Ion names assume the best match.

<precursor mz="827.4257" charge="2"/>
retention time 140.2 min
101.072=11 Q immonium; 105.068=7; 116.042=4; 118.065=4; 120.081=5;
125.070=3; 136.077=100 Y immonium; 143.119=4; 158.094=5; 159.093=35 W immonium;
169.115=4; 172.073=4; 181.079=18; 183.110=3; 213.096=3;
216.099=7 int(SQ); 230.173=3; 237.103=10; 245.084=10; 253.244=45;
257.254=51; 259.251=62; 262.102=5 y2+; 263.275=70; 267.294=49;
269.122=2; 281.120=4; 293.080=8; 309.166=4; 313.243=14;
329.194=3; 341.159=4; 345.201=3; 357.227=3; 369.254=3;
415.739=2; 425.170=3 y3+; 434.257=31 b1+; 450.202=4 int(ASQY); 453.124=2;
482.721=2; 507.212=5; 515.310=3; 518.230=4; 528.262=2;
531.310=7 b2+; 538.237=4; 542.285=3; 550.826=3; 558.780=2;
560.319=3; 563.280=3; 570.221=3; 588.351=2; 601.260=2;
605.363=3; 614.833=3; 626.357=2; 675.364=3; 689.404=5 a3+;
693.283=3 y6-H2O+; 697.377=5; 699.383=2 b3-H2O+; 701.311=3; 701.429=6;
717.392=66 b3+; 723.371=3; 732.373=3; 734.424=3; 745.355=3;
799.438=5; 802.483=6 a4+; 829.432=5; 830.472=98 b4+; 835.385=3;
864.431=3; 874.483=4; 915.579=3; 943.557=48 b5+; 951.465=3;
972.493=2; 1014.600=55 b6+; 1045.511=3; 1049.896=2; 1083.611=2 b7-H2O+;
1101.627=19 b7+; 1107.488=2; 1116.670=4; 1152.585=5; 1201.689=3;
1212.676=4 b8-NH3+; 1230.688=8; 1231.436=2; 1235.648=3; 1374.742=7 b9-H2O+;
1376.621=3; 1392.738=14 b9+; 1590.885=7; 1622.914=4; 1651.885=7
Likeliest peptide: [+304.2071]-EPWLLASQYQD (very high)
Modified residues: a TMTpro tag on the N-terminus
Formula: C70[13C]7H113N15[15N]2O23
Mass error: -0.1 ppm
Explained intensity: 48%
Bonds covered: 9 of 10
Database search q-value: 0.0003
Cleavage: one end was not made by the enzyme
Residues whose order the peaks leave open: Q10-D11

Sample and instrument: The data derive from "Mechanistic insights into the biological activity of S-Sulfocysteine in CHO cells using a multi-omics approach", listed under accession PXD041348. The material is from Cricetulus griseus. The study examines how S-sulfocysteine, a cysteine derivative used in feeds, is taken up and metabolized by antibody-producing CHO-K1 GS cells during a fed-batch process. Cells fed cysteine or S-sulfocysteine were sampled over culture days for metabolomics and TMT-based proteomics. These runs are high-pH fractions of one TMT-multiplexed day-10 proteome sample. Conditions of this sample: run type: fraction series; strain: CHO-K1 GS; material: cells; extract: tryptic peptides, high pH reversed-phase fraction; fraction: fraction 2. Proteins were cut into peptides with trypsin. Note that the instrument was timsTOF Pro.